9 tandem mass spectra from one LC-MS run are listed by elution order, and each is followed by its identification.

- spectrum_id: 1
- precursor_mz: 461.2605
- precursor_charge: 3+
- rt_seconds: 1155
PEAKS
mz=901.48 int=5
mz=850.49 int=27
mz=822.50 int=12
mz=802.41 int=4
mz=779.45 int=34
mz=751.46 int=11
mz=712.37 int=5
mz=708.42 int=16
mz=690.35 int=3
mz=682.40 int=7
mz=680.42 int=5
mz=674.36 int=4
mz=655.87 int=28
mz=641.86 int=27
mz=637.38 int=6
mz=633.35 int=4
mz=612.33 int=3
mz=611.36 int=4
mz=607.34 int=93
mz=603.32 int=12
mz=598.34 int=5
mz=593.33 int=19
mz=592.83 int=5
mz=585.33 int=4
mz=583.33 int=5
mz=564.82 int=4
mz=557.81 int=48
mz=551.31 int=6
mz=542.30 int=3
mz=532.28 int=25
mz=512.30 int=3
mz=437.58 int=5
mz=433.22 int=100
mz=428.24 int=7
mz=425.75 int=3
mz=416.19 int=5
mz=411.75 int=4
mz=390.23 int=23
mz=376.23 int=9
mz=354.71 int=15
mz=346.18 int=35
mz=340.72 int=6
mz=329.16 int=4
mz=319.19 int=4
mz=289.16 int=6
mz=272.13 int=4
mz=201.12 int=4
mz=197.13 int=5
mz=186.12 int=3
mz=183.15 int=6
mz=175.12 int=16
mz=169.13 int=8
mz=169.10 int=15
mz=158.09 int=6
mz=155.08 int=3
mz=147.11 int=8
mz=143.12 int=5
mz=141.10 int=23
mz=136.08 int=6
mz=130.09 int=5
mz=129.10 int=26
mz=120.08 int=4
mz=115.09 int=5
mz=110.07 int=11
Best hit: APVGRVGAAAVSGGGR
Match probability: 99%
Fragment matches:
- 141.10: a2
- 158.09: y1-NH3
- 169.10: b2
- 169.13: internal PV-CO
- 175.12: y1
- 197.13: internal PV
- 272.13: y3-NH3
- 289.16: y3
- 319.19: b7 2+
- 329.16: y4-NH3
- 346.18: y4
- 354.71: b8 2+
- 390.23: b9 2+
- 416.19: y5-NH3
- 425.75: b10 2+
- 433.22: y5
- 437.58: y15 3+
- 532.28: y6
- 557.81: y13 2+
- 598.34: y14-H2O 2+
- 603.32: y7
- 607.34: y14 2+
- 637.38: b7
- 655.87: y15 2+
- 674.36: y8
- 680.42: a8
- 708.42: b8
- 751.46: a9
- 779.45: b9
- 802.41: y10
- 822.50: a10
- 850.49: b10
- 901.48: y11

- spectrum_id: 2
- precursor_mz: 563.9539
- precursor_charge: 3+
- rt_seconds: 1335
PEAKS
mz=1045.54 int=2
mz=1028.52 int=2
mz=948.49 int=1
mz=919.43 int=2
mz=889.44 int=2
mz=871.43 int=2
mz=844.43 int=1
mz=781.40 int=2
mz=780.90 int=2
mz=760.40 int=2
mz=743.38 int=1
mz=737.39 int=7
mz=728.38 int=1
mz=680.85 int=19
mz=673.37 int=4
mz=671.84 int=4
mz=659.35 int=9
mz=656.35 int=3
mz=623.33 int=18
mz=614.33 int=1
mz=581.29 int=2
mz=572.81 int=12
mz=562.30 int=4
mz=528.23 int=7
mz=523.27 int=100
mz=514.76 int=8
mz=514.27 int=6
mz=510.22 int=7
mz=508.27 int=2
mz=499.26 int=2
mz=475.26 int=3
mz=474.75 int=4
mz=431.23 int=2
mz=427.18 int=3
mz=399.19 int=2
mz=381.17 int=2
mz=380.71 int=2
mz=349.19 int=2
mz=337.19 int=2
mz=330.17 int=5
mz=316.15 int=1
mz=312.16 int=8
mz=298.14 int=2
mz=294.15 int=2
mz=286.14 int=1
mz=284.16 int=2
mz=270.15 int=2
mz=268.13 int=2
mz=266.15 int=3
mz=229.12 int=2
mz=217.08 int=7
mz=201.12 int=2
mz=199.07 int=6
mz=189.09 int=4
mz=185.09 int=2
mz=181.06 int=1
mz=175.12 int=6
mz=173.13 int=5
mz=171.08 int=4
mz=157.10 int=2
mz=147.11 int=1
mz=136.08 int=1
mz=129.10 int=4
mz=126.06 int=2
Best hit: ESLDTVPSTSPSSARR
Match probability: 99%
Fragment matches:
- 157.10: internal PS-CO
- 173.13: internal SL-CO
- 175.12: y1
- 185.09: internal PS
- 189.09: a2
- 199.07: b2-H2O
- 201.12: internal SL
- 217.08: b2
- 229.12: internal LD
- 266.15: internal VPS-H2O
- 268.13: internal PST-H2O
- 284.16: internal VPS
- 286.14: internal PST
- 298.14: internal SLD-H2O
- 312.16: b3-H2O
- 316.15: internal SLD
- 337.19: y6 2+
- 380.71: y7 2+
- 427.18: b4-H2O
- 431.23: y8 2+
- 474.75: y9 2+
- 499.26: internal PSSAR
- 514.27: y10-H2O 2+
- 514.76: y10-NH3 2+
- 523.27: y10 2+
- 528.23: b5-H2O
- 572.81: y11 2+
- 614.33: y12-H2O 2+
- 623.33: y12 2+
- 656.35: y6-NH3
- 671.84: y13-H2O 2+
- 673.37: y6
- 680.85: y13 2+
- 728.38: y14-H2O 2+
- 737.39: y14 2+
- 743.38: y7-NH3
- 760.40: y7
- 780.90: y15 2+
- 781.40: y15 2+ iso1
- 844.43: y8-NH3
- 948.49: y9
- 1028.52: y10-NH3
- 1045.54: y10

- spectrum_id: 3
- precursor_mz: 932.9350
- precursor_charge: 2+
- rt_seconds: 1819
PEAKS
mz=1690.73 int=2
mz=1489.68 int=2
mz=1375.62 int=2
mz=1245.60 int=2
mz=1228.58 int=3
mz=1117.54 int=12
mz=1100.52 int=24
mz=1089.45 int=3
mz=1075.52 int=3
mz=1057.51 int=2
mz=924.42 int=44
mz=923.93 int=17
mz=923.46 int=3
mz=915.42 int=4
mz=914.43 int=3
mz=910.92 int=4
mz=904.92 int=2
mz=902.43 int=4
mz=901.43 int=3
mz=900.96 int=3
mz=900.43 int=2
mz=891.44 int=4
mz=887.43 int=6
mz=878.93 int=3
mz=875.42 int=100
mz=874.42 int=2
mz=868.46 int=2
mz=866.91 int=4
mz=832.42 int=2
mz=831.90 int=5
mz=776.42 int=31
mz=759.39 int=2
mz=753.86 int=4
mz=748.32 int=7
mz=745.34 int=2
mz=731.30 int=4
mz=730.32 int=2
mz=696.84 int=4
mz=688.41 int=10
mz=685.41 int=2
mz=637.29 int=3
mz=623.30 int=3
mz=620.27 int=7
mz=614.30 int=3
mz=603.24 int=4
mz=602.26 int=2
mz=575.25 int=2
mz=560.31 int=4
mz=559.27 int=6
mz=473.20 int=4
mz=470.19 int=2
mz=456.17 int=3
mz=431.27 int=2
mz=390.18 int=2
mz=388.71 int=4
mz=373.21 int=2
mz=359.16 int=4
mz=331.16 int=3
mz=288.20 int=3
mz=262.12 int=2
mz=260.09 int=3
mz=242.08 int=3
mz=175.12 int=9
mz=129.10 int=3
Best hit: DSGVNFQPEDTC[+57.0215]ARLR
Match probability: 99%
Fragment matches:
- 175.12: y1
- 242.08: b3-H2O
- 260.09: b3
- 262.12: internal NF
- 288.20: y2
- 331.16: a4
- 359.16: b4
- 390.18: internal NFQ
- 456.17: b5-NH3
- 470.19: internal QPED
- 473.20: b5
- 559.27: y9 2+
- 602.26: b6-H2O
- 603.24: b6-NH3
- 614.30: y10-H2O 2+
- 620.27: b6
- 623.30: y10 2+
- 696.84: y11 2+
- 730.32: b7-H2O
- 731.30: b7-NH3
- 745.34: y12-NH3 2+
- 748.32: b7
- 753.86: y12 2+
- 759.39: y6-NH3
- 776.42: y6
- 831.90: y14 2+
- 866.91: y15-NH3 2+
- 874.42: y7-NH3
- 875.42: y15 2+
- 891.44: y7
- 923.93: parent-H2O 2+
- 924.42: parent-NH3 2+
- 1089.45: b10
- 1100.52: y9-NH3
- 1117.54: y9
- 1228.58: y10-NH3
- 1245.60: y10
- 1489.68: y12-NH3
- 1690.73: b15

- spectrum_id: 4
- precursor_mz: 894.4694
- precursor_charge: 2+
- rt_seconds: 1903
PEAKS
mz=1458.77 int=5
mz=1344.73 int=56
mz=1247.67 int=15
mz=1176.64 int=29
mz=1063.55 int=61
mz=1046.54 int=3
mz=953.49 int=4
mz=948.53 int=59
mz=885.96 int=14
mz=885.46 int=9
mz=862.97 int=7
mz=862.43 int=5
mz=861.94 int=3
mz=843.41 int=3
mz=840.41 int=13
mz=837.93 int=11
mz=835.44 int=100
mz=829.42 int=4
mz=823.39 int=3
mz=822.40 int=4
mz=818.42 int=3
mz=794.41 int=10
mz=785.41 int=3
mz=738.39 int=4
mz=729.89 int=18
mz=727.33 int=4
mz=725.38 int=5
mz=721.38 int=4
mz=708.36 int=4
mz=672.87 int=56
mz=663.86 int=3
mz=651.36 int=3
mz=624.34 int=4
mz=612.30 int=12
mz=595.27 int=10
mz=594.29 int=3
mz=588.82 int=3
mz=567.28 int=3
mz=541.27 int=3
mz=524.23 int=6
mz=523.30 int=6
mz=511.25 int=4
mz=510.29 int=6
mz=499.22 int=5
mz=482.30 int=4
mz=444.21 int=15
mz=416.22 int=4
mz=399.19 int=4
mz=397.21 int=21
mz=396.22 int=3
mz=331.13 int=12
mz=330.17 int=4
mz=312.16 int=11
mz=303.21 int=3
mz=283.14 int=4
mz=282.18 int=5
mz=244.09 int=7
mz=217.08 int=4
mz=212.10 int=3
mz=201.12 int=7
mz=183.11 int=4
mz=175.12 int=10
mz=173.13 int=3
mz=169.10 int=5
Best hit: ISENPALDLPSQGYKR
Match probability: 99%
Fragment matches:
- 169.10: internal PA
- 173.13: a2
- 175.12: y1
- 183.11: b2-H2O
- 201.12: b2
- 212.10: internal NP
- 217.08: internal SE
- 244.09: internal EN
- 282.18: internal PAL
- 283.14: internal NPA
- 303.21: y2
- 312.16: b3-H2O
- 330.17: b3
- 331.13: internal SEN
- 396.22: internal NPAL
- 397.21: internal PALD
- 416.22: a4
- 444.21: b4
- 510.29: internal PALDL
- 523.30: y4
- 524.23: b5-NH3
- 541.27: b5
- 588.82: y10 2+
- 594.29: b6-H2O
- 595.27: b6-NH3
- 612.30: b6
- 624.34: y11 2+
- 651.36: y5
- 663.86: y12-H2O 2+
- 672.87: y12 2+
- 708.36: b7-NH3
- 721.38: y13-NH3 2+
- 725.38: b7
- 729.89: y13 2+
- 738.39: y6
- 785.41: y14-H2O 2+
- 794.41: y14 2+
- 818.42: y7-NH3
- 822.40: b8-H2O
- 823.39: b8-NH3
- 829.42: y15-NH3 2+
- 835.44: y7
- 837.93: y15 2+
- 840.41: b8
- 885.46: parent-H2O 2+
- 885.96: parent-NH3 2+
- 948.53: y8
- 953.49: b9
- 1063.55: y9
- 1176.64: y10
- 1247.67: y11
- 1344.73: y12
- 1458.77: y13

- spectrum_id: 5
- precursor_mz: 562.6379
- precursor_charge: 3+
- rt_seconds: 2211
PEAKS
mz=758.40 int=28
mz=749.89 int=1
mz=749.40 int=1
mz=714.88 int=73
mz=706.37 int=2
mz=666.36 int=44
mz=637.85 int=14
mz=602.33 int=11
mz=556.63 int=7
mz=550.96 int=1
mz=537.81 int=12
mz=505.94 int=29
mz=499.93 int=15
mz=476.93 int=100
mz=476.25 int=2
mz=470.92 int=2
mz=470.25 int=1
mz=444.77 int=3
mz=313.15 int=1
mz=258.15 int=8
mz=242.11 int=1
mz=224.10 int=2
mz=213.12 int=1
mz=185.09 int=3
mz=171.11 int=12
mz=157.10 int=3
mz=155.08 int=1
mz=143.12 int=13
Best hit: GLSPGAEGEYALRLPR
Match probability: 90%
Fragment matches:
- 143.12: a2
- 155.08: internal PG
- 157.10: internal SP-CO
- 171.11: b2
- 185.09: internal SP
- 224.10: internal SPG-H2O
- 242.11: internal SPG
- 258.15: b3
- 313.15: internal SPGA
- 444.77: y7 2+
- 476.93: y13 3+
- 505.94: y14 3+
- 537.81: y9 2+
- 556.63: parent-H2O 3+
- 602.33: y10 2+
- 637.85: y11 2+
- 666.36: y12 2+
- 706.37: y13-NH3 2+
- 714.88: y13 2+
- 749.40: y14-H2O 2+
- 749.89: y14-NH3 2+
- 758.40: y14 2+

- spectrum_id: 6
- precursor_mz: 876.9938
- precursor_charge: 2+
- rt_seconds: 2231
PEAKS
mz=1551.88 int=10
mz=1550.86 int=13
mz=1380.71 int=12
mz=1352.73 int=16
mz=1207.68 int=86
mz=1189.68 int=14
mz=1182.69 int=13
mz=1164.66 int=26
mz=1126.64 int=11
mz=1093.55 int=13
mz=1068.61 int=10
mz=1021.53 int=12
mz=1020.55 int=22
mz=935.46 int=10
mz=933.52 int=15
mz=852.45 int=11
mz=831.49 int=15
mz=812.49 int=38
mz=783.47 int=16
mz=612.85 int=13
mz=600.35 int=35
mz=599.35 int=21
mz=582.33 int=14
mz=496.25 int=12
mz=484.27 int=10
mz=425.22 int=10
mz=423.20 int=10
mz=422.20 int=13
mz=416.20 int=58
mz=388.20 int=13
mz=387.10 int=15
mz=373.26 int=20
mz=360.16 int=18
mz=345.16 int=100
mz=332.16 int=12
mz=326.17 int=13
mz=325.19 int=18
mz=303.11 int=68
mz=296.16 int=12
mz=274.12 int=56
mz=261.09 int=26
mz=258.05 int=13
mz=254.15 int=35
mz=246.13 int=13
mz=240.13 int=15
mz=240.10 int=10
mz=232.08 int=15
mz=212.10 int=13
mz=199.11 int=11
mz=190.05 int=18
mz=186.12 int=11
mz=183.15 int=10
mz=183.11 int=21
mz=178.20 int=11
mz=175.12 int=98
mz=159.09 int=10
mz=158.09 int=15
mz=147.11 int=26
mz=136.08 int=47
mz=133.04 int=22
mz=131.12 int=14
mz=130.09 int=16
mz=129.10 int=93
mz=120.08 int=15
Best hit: IC[+57.0215]AAIPTSRALPEVVR
Match probability: 99%
Fragment matches:
- 133.04: immonium C(cam)
- 158.09: y1-NH3
- 175.12: y1
- 246.13: a2
- 274.12: b2
- 303.11: internal C[+57.0215]AA
- 326.17: internal PEV
- 345.16: b3
- 373.26: y3
- 388.20: a4
- 416.20: b4
- 582.33: y5-NH3
- 599.35: y5
- 612.85: y11 2+
- 783.47: y7
- 1207.68: y11-NH3
- 1352.73: a13
- 1380.71: b13

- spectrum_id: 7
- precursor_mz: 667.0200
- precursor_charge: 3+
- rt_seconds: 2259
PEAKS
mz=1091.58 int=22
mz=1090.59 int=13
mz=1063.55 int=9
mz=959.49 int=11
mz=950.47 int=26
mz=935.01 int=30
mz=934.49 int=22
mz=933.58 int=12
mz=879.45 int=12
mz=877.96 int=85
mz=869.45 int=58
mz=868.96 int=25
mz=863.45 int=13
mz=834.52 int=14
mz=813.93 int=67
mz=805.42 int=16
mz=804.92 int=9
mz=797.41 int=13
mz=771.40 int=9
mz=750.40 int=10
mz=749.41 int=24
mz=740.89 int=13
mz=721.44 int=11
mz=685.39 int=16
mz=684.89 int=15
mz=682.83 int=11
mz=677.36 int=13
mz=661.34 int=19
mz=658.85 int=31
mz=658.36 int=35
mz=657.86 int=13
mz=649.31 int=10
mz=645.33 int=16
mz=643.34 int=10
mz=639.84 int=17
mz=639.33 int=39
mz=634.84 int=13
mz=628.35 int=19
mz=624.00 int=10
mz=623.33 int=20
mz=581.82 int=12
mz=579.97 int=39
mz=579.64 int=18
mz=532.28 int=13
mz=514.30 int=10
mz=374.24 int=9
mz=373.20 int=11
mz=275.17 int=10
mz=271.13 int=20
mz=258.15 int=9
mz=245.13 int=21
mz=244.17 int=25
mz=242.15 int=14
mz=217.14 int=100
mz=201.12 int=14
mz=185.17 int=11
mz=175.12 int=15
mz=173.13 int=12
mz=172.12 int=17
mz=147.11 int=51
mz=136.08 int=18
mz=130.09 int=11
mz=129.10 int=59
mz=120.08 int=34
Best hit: MLQEEIHAFRQLEVQK
Match probability: 99%
Fragment matches:
- 120.08: immonium F
- 129.10: y1-H2O
- 130.09: y1-NH3
- 147.11: y1
- 217.14: a2
- 242.15: internal LQ
- 245.13: b2
- 258.15: y2-NH3
- 275.17: y2
- 373.20: b3
- 374.24: y3
- 628.35: y10 2+
- 661.34: parent-NH3 3+
- 684.89: y11 2+
- 685.39: y11 2+ iso1
- 740.89: y12-NH3 2+
- 749.41: y12 2+
- 804.92: y13-H2O 2+
- 805.42: y13-NH3 2+
- 813.93: y13 2+
- 868.96: y14-H2O 2+
- 869.45: y14-NH3 2+
- 877.96: y14 2+
- 934.49: y15 2+

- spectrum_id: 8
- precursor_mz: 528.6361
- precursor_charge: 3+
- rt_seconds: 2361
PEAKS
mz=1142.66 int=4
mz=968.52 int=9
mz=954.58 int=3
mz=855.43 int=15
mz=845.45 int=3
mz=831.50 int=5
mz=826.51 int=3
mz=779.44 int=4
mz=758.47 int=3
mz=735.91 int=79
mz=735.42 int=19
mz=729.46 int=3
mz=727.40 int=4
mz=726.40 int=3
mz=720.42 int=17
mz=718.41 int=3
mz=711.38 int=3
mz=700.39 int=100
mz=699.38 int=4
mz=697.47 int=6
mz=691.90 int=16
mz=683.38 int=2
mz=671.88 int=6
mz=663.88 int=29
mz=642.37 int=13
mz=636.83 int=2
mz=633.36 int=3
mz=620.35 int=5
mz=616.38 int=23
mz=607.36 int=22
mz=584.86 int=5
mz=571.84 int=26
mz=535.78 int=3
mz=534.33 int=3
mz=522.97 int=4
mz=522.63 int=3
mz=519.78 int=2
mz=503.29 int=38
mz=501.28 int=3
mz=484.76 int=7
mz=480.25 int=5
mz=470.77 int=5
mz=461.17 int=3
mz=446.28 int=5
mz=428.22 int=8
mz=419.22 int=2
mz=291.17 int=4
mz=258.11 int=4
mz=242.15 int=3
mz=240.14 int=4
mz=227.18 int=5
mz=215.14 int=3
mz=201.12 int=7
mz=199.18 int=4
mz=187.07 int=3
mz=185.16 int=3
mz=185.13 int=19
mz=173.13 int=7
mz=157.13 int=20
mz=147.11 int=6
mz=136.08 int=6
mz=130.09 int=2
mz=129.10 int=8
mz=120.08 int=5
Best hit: IAGEAPGVVRMVIGSK
Match probability: 90%
Fragment matches:
- 129.10: y1-H2O
- 130.09: y1-NH3
- 147.11: y1
- 157.13: a2
- 185.13: b2
- 187.07: internal GE
- 242.15: b3
- 258.11: internal AGE
- 291.17: y3
- 522.63: parent-H2O 3+
- 522.97: parent-NH3 3+
- 571.84: y11 2+
- 607.36: y12 2+
- 671.88: y13 2+
- 700.39: y14 2+
- 727.40: y15-NH3 2+
- 735.91: y15 2+
- 1142.66: y11

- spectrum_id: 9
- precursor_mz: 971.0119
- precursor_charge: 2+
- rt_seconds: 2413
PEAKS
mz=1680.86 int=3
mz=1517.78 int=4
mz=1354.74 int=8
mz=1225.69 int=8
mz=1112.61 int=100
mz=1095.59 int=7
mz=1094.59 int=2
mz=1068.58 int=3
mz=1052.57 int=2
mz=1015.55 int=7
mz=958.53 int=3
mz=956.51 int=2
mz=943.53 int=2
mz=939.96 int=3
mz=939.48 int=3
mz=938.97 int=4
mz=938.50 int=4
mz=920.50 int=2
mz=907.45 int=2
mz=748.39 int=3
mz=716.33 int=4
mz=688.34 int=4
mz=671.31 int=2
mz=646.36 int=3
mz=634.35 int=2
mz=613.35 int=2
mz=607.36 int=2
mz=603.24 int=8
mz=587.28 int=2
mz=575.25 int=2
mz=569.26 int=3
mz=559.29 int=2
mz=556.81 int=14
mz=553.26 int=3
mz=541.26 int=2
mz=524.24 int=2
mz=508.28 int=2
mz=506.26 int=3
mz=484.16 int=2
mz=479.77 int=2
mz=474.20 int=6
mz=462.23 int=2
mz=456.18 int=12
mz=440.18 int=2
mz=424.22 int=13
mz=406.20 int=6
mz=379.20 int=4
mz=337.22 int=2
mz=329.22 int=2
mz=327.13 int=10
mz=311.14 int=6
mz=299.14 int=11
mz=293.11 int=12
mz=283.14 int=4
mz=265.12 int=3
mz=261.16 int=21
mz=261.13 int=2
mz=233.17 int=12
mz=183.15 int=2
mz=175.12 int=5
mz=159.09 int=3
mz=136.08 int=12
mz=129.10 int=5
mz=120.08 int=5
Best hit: IFYYEIPGPINKTTER
Match probability: 99%
Fragment matches:
- 120.08: immonium F
- 136.08: immonium Y
- 175.12: y1
- 233.17: a2
- 261.16: b2
- 265.12: internal YE-CO
- 283.14: internal FY-CO
- 293.11: internal YE
- 299.14: internal YY-CO
- 311.14: internal FY
- 327.13: internal YY
- 406.20: internal YEI
- 424.22: b3
- 456.18: internal YYE
- 474.20: internal FYY
- 479.77: y8 2+
- 506.26: y4
- 508.28: y9 2+
- 556.81: y10 2+
- 559.29: a4
- 569.26: internal YYEI
- 587.28: b4
- 603.24: internal FYYE
- 613.35: y11 2+
- 634.35: y5
- 688.34: a5
- 716.33: b5
- 748.39: y6
- 958.53: y8
- 1015.55: y9
- 1094.59: y10-H2O
- 1095.59: y10-NH3
- 1112.61: y10
- 1225.69: y11
- 1354.74: y12
- 1517.78: y13
- 1680.86: y14

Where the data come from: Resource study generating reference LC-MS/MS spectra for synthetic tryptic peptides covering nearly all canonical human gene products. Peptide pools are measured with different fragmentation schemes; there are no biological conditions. Sample conditions: run type: standard. Ions fragmented via HCD. Origin: chemical peptide synthesis.